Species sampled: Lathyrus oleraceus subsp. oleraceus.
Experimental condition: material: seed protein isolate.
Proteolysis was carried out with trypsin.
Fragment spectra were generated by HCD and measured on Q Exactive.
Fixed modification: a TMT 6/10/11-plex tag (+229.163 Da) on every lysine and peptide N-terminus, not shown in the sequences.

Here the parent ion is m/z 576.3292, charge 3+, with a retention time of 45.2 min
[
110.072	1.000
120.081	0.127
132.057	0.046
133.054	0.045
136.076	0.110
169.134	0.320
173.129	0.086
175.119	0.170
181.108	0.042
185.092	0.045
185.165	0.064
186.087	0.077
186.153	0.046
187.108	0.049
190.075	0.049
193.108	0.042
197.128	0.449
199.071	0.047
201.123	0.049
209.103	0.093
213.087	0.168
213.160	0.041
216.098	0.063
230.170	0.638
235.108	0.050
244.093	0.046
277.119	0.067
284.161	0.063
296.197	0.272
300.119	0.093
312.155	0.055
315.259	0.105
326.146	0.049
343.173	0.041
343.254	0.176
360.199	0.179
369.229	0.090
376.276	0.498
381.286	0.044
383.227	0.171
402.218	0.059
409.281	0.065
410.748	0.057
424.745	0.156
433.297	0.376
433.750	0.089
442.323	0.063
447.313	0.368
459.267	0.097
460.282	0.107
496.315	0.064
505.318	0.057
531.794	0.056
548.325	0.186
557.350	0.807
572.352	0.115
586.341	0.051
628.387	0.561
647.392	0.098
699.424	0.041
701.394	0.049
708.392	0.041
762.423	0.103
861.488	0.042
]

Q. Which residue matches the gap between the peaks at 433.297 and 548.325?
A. The interval measures 115.028 and matches aspartate (D), residue mass 115.027.

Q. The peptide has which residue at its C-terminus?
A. The residue is lysine (K).

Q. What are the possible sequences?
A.
1. IVDAHTVDVDGK (0.99)

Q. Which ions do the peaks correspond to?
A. 110.072 Imm-H | 173.129 internal-TV-CO | 181.108 internal-AH-CO | 201.123 internal-TV | 209.103 internal-AH | 230.170 cleaved tag | 315.259 a1 | 343.254 b1 | 376.276 y1 | 383.227 b5 2+ | 424.745 b6-H2O 2+ | 433.297 y2 | 433.750 b6 2+ | 442.323 b2 | 531.794 b8-H2O 2+ | 548.325 y3 | 557.350 b3 | 628.387 b4 | 647.392 y4 | 762.423 y5 | 861.488 y6

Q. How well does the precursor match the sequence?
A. Using the theoretical m/z of 576.3295, one obtains an error of -0.5 ppm.

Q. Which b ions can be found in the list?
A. b1, b2, b3, b4, b5 and b6.